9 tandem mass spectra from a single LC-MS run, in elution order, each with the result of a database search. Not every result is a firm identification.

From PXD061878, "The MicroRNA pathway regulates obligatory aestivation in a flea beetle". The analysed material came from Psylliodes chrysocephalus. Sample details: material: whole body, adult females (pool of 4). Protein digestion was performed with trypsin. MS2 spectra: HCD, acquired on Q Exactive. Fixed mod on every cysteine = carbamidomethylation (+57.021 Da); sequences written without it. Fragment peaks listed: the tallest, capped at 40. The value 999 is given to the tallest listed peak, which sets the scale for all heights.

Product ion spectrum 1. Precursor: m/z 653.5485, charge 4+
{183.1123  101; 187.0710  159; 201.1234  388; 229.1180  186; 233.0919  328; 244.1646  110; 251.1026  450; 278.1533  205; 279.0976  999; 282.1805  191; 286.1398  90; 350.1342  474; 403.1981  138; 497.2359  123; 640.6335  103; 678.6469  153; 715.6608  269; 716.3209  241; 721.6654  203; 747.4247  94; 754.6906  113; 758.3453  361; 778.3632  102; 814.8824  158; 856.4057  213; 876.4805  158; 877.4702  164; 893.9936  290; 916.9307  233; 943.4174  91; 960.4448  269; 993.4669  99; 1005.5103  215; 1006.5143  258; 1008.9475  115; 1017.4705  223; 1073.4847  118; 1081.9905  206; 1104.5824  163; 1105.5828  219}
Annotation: 278.1533 [y2 +MK] | 856.4057 [y8] | 993.4669 [y9 +H] | 497.2359 [y9++] | 758.3453 [y13++] | 814.8824 [y14++ +I] | 916.9307 [y16++ +GF] | 960.4448 [y17++ +S] | 640.6335 [y17+++] | 1017.4705 [y18++ +N] | 678.6469 [y18+++] | 1081.9905 [y19++ +E] | 721.6654 [y19+++] | 754.6906 [y20+++ +V] | 778.3632 [y21+++ +A] | 279.0976 [b2 +YD] | 350.1342 [b3 +A] | 1008.9475 [b18++] | 1073.4847 [y19-NH3++] | 251.1026 [a2] | 187.0710 [internal DA] | 201.1234 [internal VE-CO] | 229.1180 [internal VE] | 286.1398 [internal DAV]
Sequence: YDAVENSGFIHQEQHGGFSMVMK 75%

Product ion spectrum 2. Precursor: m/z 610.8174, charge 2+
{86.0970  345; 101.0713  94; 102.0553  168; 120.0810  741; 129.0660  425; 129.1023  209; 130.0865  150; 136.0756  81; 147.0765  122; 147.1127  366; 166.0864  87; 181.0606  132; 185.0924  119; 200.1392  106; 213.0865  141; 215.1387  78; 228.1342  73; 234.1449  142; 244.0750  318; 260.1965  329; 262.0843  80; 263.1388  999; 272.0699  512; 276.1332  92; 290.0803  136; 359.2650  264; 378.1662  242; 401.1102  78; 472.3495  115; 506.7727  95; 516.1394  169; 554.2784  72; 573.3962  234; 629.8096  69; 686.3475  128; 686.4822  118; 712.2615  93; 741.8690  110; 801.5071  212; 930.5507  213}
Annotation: 147.1127 [y1 +K] | 260.1965 [y2 +L] | 359.2650 [y3 +V] | 472.3495 [y4 +I] | 573.3962 [y5 +T] | 686.4822 [y6 +L] | 801.5071 [y7 +D] | 930.5507 [y8 +E] | 290.0803 [b2 +EC] | 129.1023 [y1-H2O] | 130.0865 [y1-NH3] | 272.0699 [b2-H2O] | 401.1102 [b3-H2O] | 516.1394 [b4-H2O] | 102.0553 [a1] | 262.0843 [a2] | 215.1387 [internal LT] | 86.0970 [Imm-L/I]
Sequence: ECEDLTIVLK picked at isotope +1 99%
Bonds covered: 8 of 9; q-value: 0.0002; Taxon: Psylliodes chrysocephalus

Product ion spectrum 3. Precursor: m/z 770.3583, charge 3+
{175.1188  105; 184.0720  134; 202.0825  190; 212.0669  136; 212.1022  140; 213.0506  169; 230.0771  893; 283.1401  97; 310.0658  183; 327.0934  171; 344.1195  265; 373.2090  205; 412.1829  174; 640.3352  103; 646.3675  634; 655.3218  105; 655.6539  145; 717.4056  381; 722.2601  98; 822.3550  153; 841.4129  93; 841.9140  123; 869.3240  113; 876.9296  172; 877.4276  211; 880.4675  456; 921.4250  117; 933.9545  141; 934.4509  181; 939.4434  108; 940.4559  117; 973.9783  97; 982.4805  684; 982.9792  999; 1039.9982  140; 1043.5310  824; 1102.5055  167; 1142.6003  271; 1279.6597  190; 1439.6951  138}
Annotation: 175.1188 [y1 +R] | 646.3675 [y5] | 717.4056 [y6 +A] | 880.4675 [y7 +Y] | 1043.5310 [y8 +Y] | 1142.6003 [y9 +V] | 1279.6597 [y10 +H] | 640.3352 [y10++] | 1439.6951 [y11 +C] | 841.4129 [y13++ +EL] | 876.9296 [y14++ +A] | 933.9545 [y15++ +N] | 982.4805 [y16++ +P] | 655.3218 [y16+++] | 230.0771 [b2 +ND] | 344.1195 [b3 +N] | 212.0669 [b2-H2O] | 213.0506 [b2-NH3] | 327.0934 [b3-NH3] | 822.3550 [b14-H2O++] | 202.0825 [a2] | 212.1022 [internal NP] | 283.1401 [internal PNA] | 412.1829 [internal PNAE] | 655.6539 [y16+++ iso1] | 841.9140 [y13++ iso1] | 877.4276 [y14++ iso1] | 934.4509 [y15++ iso1] | 982.9792 [y16++ iso1]
Sequence: NDNPNAELCHVYYAPLNFR picked at isotope +2 85%; or NDNPN(deam)AELCHVYYAPLNFR picked at isotope +1 10%
Bonds covered: 13 of 18; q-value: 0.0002; Taxon: Psylliodes chrysocephalus

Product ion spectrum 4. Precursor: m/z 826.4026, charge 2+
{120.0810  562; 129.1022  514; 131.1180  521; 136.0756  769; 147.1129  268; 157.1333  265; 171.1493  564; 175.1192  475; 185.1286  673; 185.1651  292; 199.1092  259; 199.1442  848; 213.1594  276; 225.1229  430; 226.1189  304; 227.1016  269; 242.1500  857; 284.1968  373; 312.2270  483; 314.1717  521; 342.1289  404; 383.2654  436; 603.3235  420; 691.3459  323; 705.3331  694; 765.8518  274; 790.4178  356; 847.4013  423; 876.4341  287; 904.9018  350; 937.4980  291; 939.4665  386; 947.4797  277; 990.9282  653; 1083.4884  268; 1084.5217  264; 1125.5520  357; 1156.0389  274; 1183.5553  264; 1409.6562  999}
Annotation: 147.1129 [y1 +K] | 790.4178 [y7] | 937.4980 [y8 +F] | 1183.5553 [y10 +DM] | 1409.6562 [y12 +PE] | 705.3331 [y12++] | 242.1500 [b2 +IQ] | 129.1022 [y1-H2O] | 225.1229 [b2-NH3] | 342.1289 [internal PED] | 120.0810 [Imm-F]
Sequence: IQPEDMFVQTIDSK picked at isotope +1 80%

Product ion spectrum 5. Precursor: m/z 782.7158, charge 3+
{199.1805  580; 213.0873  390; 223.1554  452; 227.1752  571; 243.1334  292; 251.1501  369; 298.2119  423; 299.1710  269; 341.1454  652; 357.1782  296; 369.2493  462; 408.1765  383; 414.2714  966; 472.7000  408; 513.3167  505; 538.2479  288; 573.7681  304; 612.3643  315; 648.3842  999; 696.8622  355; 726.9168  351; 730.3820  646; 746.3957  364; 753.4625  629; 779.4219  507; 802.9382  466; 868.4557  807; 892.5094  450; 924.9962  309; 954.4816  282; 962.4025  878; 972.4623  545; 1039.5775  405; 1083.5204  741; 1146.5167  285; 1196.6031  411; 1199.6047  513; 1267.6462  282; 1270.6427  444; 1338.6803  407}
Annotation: 414.2714 [y4] | 648.3842 [y6 +PH] | 779.4219 [y7 +M] | 892.5094 [y8 +L] | 1039.5775 [y9 +F] | 1199.6047 [y10 +C] | 1270.6427 [y11 +A] | 251.1501 [b2 +HI] | 962.4025 [b8] | 538.2479 [b9++ +I] | 1146.5167 [b10 +A] | 573.7681 [b10++] | 408.1765 [b7-H2O++] | 472.7000 [b8-H2O++] | 223.1554 [a2] | 243.1334 [internal EI]
Sequence: HISSCFTEIACFLMPHPGIK picked at isotope +1 90%
Bonds covered: 9 of 19; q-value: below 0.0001; Taxon: Psylliodes chrysocephalus

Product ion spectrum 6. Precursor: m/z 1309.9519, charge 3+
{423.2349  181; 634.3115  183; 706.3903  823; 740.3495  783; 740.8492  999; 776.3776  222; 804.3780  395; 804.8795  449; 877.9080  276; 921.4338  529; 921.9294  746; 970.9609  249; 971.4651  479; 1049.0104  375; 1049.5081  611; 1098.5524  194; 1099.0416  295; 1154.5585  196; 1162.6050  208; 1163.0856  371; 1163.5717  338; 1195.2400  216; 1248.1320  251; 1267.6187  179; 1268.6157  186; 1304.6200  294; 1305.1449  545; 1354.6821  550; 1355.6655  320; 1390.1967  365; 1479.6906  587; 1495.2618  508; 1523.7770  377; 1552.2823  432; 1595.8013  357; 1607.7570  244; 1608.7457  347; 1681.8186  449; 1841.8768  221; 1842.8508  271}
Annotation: 423.2349 [y3 +FTR] | 706.3903 [y6 +PSV] | 1267.6187 [y11] | 634.3115 [y11++] | 1479.6906 [y13 +PD] | 740.3495 [y13++] | 1607.7570 [y15 +GA] | 804.3780 [y15++] | 877.9080 [y16++ +F] | 1841.8768 [y17 +S] | 921.4338 [y17++] | 970.9609 [y18++ +V] | 1049.0104 [y20++ +GV] | 1098.5524 [y21++ +V] | 1305.1449 [y25++] | 1354.6821 [y26++ +V] | 1390.1967 [y27++ +A] | 1495.2618 [y29++ +PL] | 1523.7770 [y30++ +G] | 1552.2823 [y31++ +G] | 1595.8013 [y32++ +S] | 1681.8186 [y34++ +GD] | 740.8492 [y13++ iso1] | 804.8795 [y15++ iso1] | 921.9294 [y17++ iso1] | 971.4651 [y18++ iso1] | 1049.5081 [y20++ iso1] | 1268.6157 [y11 iso1]
Sequence: SSTCQGDSGGPLAVN(deam)GIQVGVVSFGAPDCESGKPSVFTR picked at isotope +2 55%; or SSTCQGDSGGPLAVNGIQ(deam)VGVVSFGAPDCESGKPSVFTR picked at isotope +2 30%
Taxon: Psylliodes chrysocephalus

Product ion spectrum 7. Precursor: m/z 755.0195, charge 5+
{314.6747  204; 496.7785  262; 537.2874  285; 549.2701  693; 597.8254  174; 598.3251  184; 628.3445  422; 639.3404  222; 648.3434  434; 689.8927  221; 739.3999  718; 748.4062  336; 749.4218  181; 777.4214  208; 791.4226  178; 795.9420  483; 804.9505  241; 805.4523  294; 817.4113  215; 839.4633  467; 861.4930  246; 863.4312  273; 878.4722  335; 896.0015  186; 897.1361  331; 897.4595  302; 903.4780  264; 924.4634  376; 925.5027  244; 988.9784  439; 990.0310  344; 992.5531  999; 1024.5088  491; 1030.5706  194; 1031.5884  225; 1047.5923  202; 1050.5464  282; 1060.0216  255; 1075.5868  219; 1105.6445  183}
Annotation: 992.5531 [y10] | 496.7785 [y10++] | 1105.6445 [y11 +I] | 689.8927 [y14++ +SSV] | 839.4633 [y17++ +GLE] | 896.0015 [y18++ +I] | 597.8254 [b11++] | 648.3434 [b12++ +T] | 748.4062 [b14++ +LS] | 804.9505 [b15++ +L] | 861.4930 [b16++ +I] | 925.5027 [b17++ +Q] | 990.0310 [b18++ +E] | 314.6747 [y7-NH3++] | 878.4722 [y9-NH3] | 639.3404 [b12-H2O++] | 739.3999 [b14-H2O++] | 795.9420 [b15-H2O++] | 598.3251 [b11++ iso1] | 805.4523 [b15++ iso1]
Sequence: TIRPHGLAAYNTLSLIQEIGLESSVIPIHSTAPAAK picked at isotope +2 90%
Bonds covered: 11 of 35; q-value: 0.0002; Taxon: Psylliodes chrysocephalus

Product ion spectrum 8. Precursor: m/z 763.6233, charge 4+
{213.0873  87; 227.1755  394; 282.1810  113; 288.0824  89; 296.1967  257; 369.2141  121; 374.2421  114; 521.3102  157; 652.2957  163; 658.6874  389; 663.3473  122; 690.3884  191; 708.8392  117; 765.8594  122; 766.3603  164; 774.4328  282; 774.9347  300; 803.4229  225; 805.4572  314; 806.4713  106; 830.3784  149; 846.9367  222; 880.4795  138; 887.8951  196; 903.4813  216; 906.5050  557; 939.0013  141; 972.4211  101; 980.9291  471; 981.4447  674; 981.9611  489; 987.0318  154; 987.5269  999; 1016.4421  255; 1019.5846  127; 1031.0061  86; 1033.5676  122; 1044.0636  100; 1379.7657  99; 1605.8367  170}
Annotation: 374.2421 [y3 +NLK] | 521.3102 [y4 +F] | 805.4572 [y7 +GNL] | 906.5050 [y8 +T] | 1019.5846 [y9 +I] | 652.2957 [b11++] | 708.8392 [b12++ +I] | 765.8594 [b13++ +N] | 830.3784 [b14++ +E] | 887.8951 [b15++ +D] | 980.9291 [b17++ +AD] | 1016.4421 [b18++ +A] | 972.4211 [b17-NH3++] | 766.3603 [b13++ iso1]
Sequence: DFSHFVNHVGYINEDADAITGNLFNLK picked at isotope +1 90%
Bonds covered: 11 of 26; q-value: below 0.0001

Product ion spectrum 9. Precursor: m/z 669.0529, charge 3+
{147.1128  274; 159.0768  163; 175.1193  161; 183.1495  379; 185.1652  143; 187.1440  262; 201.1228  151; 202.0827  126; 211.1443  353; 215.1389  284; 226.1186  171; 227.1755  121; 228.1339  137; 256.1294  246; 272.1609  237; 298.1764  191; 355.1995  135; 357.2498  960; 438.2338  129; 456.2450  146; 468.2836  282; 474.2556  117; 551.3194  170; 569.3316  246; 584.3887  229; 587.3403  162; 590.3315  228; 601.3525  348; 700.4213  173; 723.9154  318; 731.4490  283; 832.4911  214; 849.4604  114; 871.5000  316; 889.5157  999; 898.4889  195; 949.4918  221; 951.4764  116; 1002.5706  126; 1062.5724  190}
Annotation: 147.1128 [y1 +K] | 357.2498 [y3 +PL] | 731.4490 [y6 +FVQ] | 832.4911 [y7 +T] | 889.5157 [y8 +G] | 159.0768 [b2 +TG] | 272.1609 [b3 +I] | 474.2556 [b5 +TT] | 587.3403 [b6 +I] | 700.4213 [b7 +L] | 468.2836 [y4-NH3] | 871.5000 [y8-H2O] | 355.1995 [b4-H2O] | 456.2450 [b5-H2O] | 569.3316 [b6-H2O] | 1002.5706 [precursor++] | 183.1495 [internal PL-CO] | 187.1440 [internal IT-CO] | 202.0827 [internal SN] | 211.1443 [internal PL] | 215.1389 [internal IT] | 226.1186 [internal QP] | 227.1755 [internal IL] | 228.1339 [internal NI]
Sequence: TGITTILTSNIGTFVQPLK picked at isotope +1 99%
Bonds covered: 10 of 18; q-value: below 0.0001; Taxon: Psylliodes chrysocephalus